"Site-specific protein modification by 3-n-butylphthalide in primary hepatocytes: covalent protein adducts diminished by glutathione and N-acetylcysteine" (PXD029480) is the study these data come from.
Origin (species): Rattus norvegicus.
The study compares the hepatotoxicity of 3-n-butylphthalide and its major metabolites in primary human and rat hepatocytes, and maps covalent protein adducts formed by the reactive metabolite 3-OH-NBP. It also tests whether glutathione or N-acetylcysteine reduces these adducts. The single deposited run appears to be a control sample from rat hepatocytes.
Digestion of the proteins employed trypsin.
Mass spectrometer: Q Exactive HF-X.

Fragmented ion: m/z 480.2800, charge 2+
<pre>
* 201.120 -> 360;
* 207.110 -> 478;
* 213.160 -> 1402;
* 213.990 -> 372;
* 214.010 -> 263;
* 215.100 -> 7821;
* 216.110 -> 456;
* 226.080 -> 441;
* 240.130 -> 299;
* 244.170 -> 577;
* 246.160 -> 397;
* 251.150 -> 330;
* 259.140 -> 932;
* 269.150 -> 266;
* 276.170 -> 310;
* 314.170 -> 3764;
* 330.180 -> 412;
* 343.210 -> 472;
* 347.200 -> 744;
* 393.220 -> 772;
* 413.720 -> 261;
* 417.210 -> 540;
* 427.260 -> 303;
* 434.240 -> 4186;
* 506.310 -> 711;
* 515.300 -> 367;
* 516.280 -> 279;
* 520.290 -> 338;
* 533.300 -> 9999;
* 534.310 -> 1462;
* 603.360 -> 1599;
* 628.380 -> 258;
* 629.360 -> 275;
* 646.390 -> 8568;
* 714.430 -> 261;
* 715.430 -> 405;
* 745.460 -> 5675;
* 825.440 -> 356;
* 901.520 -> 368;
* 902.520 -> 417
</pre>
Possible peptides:
#1 DVVIVSATR (0.99)
Mods: none
Monoisotopic mass: 958.5447 Da
Explained intensity: 80%
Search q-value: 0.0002
Protein: Acetyl-CoA acetyltransferase, mitochondrial (Acat1, P17764)
Position in protein: 38-46
Precursor neutral mass: 958.545 Da
Termini: one end was not made by the enzyme
Peak labels:
- 213.16: internal VI
- 215.10: b2
- 259.14: y2-17
- 276.17: y2
- 314.17: b3
- 330.18: y3-17
- 347.20: y3
- 417.21: y4-17
- 427.26: b4
- 434.24: y4
- 515.30: y5-18
- 516.28: y5-17
- 533.30: y5
- 628.38: y6-18
- 629.36: y6-17
- 646.39: y6
- 745.46: y7